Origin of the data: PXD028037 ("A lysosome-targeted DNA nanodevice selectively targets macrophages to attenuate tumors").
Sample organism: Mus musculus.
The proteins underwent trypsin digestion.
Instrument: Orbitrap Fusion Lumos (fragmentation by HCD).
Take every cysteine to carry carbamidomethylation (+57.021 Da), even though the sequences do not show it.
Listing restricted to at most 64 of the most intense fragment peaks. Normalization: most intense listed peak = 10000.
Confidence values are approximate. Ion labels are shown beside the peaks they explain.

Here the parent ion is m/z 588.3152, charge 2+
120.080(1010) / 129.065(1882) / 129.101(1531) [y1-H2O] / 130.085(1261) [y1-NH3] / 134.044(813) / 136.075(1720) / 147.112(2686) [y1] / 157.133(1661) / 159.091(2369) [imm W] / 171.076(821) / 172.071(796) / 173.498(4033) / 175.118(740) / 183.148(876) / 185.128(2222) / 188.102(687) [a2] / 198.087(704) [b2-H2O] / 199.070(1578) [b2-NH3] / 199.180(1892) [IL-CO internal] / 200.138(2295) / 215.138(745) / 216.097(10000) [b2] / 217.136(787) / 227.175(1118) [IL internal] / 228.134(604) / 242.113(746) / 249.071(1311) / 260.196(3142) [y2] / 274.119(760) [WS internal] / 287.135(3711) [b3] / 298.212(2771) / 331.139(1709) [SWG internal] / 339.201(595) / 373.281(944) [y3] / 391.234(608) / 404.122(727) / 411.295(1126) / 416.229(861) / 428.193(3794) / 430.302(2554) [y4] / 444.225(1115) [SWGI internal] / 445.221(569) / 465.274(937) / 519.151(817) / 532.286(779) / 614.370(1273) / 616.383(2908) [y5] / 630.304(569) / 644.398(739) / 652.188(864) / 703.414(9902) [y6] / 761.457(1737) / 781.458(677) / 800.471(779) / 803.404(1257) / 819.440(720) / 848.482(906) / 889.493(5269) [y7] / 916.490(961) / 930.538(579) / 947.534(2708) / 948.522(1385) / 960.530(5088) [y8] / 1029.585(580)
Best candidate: TNAWSWGILK
Confidence: near certain, 99%
Elemental formula: C56H82N14O14; Monoisotopic mass: 1174.6135 Da; Mass error: +2.0 ppm; Intensity explained: 54%; Backbone bonds with an ion: 8 of 9; Source protein: FYN-binding protein 1 (Fyb1, O35601); Residues: 635-644; Protein's organism: Mus musculus; Measured neutral mass: 1174.616 Da